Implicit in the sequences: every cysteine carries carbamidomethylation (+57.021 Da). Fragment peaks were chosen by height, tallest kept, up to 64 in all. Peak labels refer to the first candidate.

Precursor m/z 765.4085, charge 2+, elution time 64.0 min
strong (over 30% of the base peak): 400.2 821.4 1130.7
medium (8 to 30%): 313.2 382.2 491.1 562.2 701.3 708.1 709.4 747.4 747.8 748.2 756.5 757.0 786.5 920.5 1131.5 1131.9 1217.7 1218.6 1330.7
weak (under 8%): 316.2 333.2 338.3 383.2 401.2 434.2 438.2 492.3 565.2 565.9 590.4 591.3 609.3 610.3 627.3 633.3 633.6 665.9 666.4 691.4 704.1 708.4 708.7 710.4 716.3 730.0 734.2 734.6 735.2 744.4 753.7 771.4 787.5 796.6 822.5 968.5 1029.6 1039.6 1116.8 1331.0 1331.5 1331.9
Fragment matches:
| m/z | ion |
|---|---|
| 333.2 | y3 +GEK |
| 434.2 | y4 +T |
| 491.1 | y5 +G |
| 562.2 | y6 +A |
| 633.3 | y7 +A |
| 821.4 | y9 +ST |
| 920.5 | y10 +V |
| 1130.7 | y12 +PL |
| 565.9 | y12 2+ |
| 1217.7 | y13 +S |
| 609.3 | y13 2+ |
| 1330.7 | y14 +L |
| 665.9 | y14 2+ |
| 730.0 | y15 2+ +Q |
| 313.2 | b3 +AQL |
| 400.2 | b4 +S |
| 709.4 | b7 +PLV |
| 968.5 | b10 +STA |
| 1039.6 | b11 +A |
| 316.2 | y3-NH3 |
| 716.3 | y8-H2O |
| 382.2 | b4-H2O |
| 691.4 | b7-H2O |
| 756.5 | p-H2O 2+ |
| 401.2 | b4 iso1 |
| 492.3 | y5 iso1 |
| 710.4 | b7 iso1 |
| 822.5 | y9 iso1 |
| 1131.5 | y12 iso1 |
| 1218.6 | y13 iso1 |
Peptide matches:
1. AQLSPLVSTAAGTGEK (confidence 99%)
Chemical formula: C65H112N18O24; Calculated mass: 1528.8097 Da; Matched intensity: 65%; Bonds covered: 11 of 15; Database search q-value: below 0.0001; Protein's organism: Prymnesium parvum; Measured neutral mass: 1528.802 Da; Stretches of unproven order: P5-L6, S8-T9, G14-K16

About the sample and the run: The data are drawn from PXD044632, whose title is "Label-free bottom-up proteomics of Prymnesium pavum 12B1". The sample was obtained from Prymnesium parvum. Sample conditions: strain: 12B1; material: lyophilized cell pellet; extract: tryptic peptides (urea/SDS lysate). The proteins had been digested by trypsin. Setup: Orbitrap Fusion, CID. Fragment tolerance: 0.5 m/z.